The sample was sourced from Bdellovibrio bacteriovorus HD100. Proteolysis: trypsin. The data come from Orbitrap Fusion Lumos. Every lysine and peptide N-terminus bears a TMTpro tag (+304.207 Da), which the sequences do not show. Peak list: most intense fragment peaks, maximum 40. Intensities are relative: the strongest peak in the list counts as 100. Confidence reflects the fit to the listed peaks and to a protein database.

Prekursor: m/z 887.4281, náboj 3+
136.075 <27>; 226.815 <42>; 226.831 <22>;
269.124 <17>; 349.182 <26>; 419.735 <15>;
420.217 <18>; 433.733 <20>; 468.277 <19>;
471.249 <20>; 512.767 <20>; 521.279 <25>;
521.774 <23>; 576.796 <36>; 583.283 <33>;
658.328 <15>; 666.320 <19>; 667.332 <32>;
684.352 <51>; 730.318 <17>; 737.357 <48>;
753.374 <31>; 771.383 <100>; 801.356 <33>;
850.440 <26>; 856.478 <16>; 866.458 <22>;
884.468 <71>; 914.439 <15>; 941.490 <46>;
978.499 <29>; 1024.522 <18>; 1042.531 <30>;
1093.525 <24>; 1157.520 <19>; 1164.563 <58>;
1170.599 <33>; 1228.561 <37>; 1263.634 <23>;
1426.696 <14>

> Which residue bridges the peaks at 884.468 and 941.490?
It works out to 57.022, which fits glycine (G) (residue mass 57.021).

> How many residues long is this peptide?
21 residues in total.

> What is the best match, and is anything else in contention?
YTDSIGTQYVADQLAM[+15.9949]YASSR - very high, 99%

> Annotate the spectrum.
ion	m/z
b4	771.383
b5	884.468
y11-CH4SO	1164.563
b3	684.352
y7-CH4SO	737.357
b6	941.490
y11	1228.561
b8	1170.599
y5	583.283
y7	801.356
b4-H2O	753.374
b7	1042.531
y9-CH4SO	978.499
imm(Y)	136.075
y3	349.182
y8-CH4SO	850.440
y10-CH4SO	1093.525
y12-CH4SO	1263.634
b5-H2O	866.458
y10	1157.520
y6-CH4SO	666.320
b1	468.277
b7-H2O	1024.522
y4	420.217
y6	730.318
a5	856.478
y8	914.439
y13-CH4SO	1426.696

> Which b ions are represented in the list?
b1, b3, b4, b5, b6, b7 and b8.

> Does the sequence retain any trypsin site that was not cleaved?
Missed sites: 0.

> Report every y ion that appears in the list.
y3, y4, y5, y6, y7, y8, y10 and y11.

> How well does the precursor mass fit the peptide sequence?
Calculated m/z: 887.4326; error: -5.1 ppm.